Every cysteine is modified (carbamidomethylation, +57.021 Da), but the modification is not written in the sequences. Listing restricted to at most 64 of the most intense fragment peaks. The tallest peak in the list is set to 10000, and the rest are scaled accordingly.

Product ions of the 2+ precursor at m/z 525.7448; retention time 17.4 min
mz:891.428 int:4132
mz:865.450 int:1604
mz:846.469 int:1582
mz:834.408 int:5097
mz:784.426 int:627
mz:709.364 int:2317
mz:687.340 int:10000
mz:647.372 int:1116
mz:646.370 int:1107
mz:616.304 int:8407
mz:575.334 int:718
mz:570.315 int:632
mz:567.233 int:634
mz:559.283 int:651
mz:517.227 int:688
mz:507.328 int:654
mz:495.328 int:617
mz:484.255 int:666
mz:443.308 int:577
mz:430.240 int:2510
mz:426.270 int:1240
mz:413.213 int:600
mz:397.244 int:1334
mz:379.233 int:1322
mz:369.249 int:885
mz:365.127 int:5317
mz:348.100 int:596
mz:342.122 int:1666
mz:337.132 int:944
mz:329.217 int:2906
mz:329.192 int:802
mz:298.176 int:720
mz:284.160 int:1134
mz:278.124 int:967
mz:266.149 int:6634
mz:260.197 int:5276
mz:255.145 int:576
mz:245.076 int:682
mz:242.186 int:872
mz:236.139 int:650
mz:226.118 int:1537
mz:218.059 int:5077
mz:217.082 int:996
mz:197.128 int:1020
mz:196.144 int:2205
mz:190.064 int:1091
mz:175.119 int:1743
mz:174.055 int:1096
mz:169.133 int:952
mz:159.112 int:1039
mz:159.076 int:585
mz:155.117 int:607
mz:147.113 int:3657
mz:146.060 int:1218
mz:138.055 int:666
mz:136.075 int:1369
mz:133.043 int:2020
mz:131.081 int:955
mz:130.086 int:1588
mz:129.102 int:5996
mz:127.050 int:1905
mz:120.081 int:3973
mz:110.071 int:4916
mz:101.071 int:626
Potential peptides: unknown
Observed mass: 1049.475 Da

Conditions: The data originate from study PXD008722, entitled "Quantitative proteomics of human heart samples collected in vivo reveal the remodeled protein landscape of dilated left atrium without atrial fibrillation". The sample is from Homo sapiens. The sample: material: right atrium biopsy; clinical group: mitral valve regurgitation; fraction: 3. Cleaved with trypsin. Acquired on Q Exactive with HCD.